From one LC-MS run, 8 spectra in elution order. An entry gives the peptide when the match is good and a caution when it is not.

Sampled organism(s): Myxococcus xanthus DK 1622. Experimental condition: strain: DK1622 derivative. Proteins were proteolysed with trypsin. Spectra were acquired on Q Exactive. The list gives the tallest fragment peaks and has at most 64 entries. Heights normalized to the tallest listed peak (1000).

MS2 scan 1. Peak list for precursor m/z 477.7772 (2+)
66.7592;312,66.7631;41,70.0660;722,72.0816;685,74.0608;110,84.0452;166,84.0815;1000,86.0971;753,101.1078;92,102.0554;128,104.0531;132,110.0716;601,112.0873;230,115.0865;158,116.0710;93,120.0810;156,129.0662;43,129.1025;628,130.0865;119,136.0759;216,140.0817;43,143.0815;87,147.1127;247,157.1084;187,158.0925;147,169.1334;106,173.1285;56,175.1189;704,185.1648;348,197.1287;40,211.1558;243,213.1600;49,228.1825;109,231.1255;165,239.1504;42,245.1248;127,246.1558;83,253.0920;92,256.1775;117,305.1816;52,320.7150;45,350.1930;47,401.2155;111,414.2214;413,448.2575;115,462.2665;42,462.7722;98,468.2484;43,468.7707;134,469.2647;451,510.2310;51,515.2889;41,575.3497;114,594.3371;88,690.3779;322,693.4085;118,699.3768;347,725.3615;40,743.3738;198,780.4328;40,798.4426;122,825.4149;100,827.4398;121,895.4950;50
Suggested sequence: RVPSPGVSR (confidence 0.99)
Annotation: imm P 70.07, imm V 72.08, imm R-NH3 112.09, y1-H2O 157.11, y1-NH3 158.09, y1 175.12, a2 228.18, b2-NH3 239.15, y2-NH3 245.12, b2 256.18, y7²⁺ 350.19, y4-NH3 401.22, prec-H2O²⁺ 468.77, prec-NH3²⁺ 469.26, y5 515.29, b6 594.34, b7 693.41, y7 699.38, b8 780.43, y8 798.44
Probable co-eluting peptide: KHDLSSLR (2+, m/z 478.27): y4 462.27, y5 575.35, y6 690.38, y7 827.44

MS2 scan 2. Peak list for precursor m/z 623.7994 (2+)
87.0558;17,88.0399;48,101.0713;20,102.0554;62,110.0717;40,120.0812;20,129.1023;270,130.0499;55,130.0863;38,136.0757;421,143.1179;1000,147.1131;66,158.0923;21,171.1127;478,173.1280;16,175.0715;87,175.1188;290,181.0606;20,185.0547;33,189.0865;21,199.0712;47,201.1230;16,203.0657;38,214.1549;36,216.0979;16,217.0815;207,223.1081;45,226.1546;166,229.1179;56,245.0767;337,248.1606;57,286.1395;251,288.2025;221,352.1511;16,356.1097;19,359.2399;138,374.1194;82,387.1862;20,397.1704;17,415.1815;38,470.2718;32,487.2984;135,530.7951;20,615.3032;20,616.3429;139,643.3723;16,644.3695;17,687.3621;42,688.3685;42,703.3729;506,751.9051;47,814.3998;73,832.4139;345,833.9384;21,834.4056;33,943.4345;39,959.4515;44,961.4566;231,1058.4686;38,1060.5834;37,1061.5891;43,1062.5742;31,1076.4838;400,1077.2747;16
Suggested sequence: GLDEESEQALR (confidence 0.99)
Annotation: imm D 88.04, imm Q 101.07, imm E 102.06, a2 143.12, y1-NH3 158.09, b2 171.11, y1 175.12, ES-CO internal 189.09, ES-H2O internal 199.07, LD-CO internal 201.12, ES internal 217.08, LD internal 229.12, DE internal 245.08, b3 286.14, y2 288.20, DEE-H2O internal 356.11, y3 359.24, DEE internal 374.12, a4 387.19, b4-H2O 397.17, b4 415.18, y4-NH3 470.27, y4 487.30, y5 616.34, y6 703.37, y7-H2O 814.40, y7 832.41, y8 961.46, y9-H2O 1058.47, y9 1076.48

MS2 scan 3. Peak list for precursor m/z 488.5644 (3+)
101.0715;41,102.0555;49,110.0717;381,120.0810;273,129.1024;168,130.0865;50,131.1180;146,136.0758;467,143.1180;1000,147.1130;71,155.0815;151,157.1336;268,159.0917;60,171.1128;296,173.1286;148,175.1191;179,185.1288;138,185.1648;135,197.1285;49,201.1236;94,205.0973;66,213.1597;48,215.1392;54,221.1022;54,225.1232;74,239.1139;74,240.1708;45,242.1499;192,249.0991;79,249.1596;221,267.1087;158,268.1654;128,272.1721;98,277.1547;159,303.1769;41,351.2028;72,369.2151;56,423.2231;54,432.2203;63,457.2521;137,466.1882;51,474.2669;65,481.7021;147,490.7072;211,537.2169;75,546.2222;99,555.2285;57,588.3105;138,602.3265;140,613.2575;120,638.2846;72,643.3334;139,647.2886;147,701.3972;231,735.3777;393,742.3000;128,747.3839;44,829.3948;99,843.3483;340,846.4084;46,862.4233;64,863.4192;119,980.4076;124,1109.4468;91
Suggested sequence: AVAIEHTEFMC(cam)R (confidence 0.99)
Annotation: imm E 102.06, imm H 110.07, imm F 120.08, a2 143.12, AI-CO internal 157.13, b2 171.11, y1 175.12, AI internal 185.13, HT-H2O internal 221.10, HT internal 239.11, b3 242.15, EH-H2O internal 249.10, EH internal 267.11, y3 466.19, y7-H2O²⁺ 481.70, y7²⁺ 490.71, y8-H2O²⁺ 546.22, y8²⁺ 555.23, y4 613.26, y10-H2O²⁺ 638.28, y10²⁺ 647.29, y5 742.30, y6 843.35, y7 980.41, y8 1109.45
Probable co-eluting peptide: LQFGVEAGR (2+, m/z 488.76): y3 303.18, y4 432.22, y6 588.31, y7 735.38

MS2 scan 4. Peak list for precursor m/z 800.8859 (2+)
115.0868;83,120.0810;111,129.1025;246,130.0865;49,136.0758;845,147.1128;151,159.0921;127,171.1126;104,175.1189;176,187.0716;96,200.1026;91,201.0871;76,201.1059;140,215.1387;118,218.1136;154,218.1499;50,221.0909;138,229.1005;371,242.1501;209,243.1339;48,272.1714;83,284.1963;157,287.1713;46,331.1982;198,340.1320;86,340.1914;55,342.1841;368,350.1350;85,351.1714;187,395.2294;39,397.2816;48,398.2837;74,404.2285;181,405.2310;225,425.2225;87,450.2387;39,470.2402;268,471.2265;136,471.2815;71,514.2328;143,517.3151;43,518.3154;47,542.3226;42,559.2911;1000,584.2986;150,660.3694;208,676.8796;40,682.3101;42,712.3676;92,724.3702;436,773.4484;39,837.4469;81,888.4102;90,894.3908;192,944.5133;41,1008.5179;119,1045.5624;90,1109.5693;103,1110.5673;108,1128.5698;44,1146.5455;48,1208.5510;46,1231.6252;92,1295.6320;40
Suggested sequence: AAYGETGNLPLYGM(ox)K (confidence 0.99)
Annotation: a2 115.09, y1-H2O 129.10, y1-NH3 130.09, imm Y 136.08, y1 147.11, y3-CH4SO 287.17, YGE internal 350.14, y3 351.17, y4 514.23, y6-CH4SO 660.37, y6 724.37, y7 837.45, y9 1008.52, y10-CH4SO 1045.56, y10 1109.57, y10+i 1110.57, y12-CH4SO 1231.63, y12 1295.63

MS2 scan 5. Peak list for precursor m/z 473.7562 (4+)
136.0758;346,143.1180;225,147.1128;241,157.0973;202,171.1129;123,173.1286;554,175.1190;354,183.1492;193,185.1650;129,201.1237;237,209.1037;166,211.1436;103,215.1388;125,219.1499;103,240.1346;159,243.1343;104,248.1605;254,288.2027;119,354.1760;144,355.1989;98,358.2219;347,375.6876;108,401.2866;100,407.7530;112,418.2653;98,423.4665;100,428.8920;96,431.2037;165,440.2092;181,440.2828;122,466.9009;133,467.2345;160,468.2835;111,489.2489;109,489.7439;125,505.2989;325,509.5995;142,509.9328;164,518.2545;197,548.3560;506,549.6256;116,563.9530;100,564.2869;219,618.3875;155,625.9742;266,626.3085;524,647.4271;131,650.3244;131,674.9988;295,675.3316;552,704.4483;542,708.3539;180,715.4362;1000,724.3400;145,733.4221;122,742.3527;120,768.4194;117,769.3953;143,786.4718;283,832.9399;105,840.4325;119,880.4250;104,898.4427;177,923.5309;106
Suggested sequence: AGVEGAHFTVHAPLSGLTK (confidence 0.99)
Annotation: y1 147.11, y4-NH3²⁺ 201.12, y2 248.16, PLSG internal 355.20, y7²⁺ 358.22, y4 418.27, PLSGL internal 468.28, y5 505.30, y6 618.39, y7 715.44, y15²⁺ 768.42, y8 786.47, y16²⁺ 832.94, y9 923.53

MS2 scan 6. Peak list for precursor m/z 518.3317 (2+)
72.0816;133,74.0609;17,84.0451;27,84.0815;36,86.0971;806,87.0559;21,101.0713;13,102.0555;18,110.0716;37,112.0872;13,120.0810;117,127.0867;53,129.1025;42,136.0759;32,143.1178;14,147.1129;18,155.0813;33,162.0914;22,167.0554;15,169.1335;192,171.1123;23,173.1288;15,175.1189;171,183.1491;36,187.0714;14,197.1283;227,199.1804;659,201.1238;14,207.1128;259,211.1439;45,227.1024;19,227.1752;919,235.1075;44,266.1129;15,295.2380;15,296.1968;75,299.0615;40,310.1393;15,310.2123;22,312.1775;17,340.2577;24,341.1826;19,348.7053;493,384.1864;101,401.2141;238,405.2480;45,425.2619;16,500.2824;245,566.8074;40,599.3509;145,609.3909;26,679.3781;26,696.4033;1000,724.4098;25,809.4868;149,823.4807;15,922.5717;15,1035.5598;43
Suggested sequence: LLLPVVPER (confidence 0.99)
Annotation: imm V 72.08, imm E-H2O 84.05, imm L/I 86.10, imm E 102.06, imm R-NH3 112.09, PV-CO internal 169.13, y1 175.12, LP-CO internal 183.15, PV internal 197.13, a2 199.18, LP internal 211.14, PE internal 227.10, b2 227.18, PVV internal 296.20, LPV internal 310.21, b3 340.26, y6²⁺ 348.71, y3-NH3 384.19, y3 401.21, y7²⁺ 405.25, y4 500.28, y5 599.35, y6-NH3 679.38, y6 696.40, y7 809.49, y8 922.57
Probable co-eluting peptide: SFEGPPDVDALLHR (3+, m/z 518.26): b2 235.11, y2 312.18, y3 425.26, y6 724.41, y7 823.48, y9 1035.56

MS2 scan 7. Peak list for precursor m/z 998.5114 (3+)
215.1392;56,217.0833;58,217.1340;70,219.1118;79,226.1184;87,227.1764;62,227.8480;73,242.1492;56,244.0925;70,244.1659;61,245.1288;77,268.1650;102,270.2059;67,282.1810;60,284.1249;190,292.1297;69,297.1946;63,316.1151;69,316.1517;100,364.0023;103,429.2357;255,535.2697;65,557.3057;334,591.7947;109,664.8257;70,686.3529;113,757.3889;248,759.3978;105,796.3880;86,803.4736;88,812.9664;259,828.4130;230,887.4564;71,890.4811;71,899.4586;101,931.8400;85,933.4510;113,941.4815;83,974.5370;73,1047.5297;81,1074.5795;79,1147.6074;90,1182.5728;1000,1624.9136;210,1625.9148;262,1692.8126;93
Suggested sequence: SEVLIDVGPAIDVQDFLPADAAAEPDAVR (confidence 0.90)
Annotation: b2 217.08, GPA internal 226.12, LI internal 227.18, QD internal 244.09, PAI internal 282.18, PAD internal 284.12, b3 316.15, b4 429.24, y5 557.31, y12²⁺ 591.79, y6 686.35, y7 757.39, y8 828.41, y9 899.46, y12 1182.57

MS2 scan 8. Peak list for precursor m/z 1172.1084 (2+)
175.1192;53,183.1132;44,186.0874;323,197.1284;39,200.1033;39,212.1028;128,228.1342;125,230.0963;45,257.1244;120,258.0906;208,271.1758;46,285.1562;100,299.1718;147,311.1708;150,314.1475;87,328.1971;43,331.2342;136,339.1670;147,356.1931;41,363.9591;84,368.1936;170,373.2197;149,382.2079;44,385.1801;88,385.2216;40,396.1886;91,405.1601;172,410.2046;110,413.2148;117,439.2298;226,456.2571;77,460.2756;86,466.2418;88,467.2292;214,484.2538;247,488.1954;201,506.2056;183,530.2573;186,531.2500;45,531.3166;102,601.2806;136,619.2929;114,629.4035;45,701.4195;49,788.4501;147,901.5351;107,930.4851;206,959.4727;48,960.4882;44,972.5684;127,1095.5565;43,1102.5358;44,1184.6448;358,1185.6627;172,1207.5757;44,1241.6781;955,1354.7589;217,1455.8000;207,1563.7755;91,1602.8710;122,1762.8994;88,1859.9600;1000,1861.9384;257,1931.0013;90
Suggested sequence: GQVGAAPC(cam)FTIGPDALSGLAEALK (confidence 0.50) or GQVGAAPC(cam)FTLGPDALSGLAEALK (confidence 0.50)
I/L variants: identical fragment masses.
Annotation for the leading candidate: b2 186.09, GAA internal 200.10, QV internal 228.13, PC(cam)-CO internal 230.10, PC(cam) internal 258.09, b3 285.16, VGAA internal 299.17, y3 331.23, QVGA internal 356.19, a5 385.22, b5-NH3 396.19, PC(cam)F internal 405.16, b5 413.21, a6 456.26, y4 460.28, b6-H2O 466.24, b6-NH3 467.23, b6 484.25, PC(cam)FT internal 506.21, y5 531.32, PC(cam)FTI internal 619.29, y7 701.42, y8 788.45, y9 901.54, y18²⁺ 930.49, y10 972.57, b11 1102.54, y12 1184.64, y13 1241.68, y14 1354.76, y15 1455.80, y16 1602.87, y17 1762.90, y18 1859.96, y19 1931.00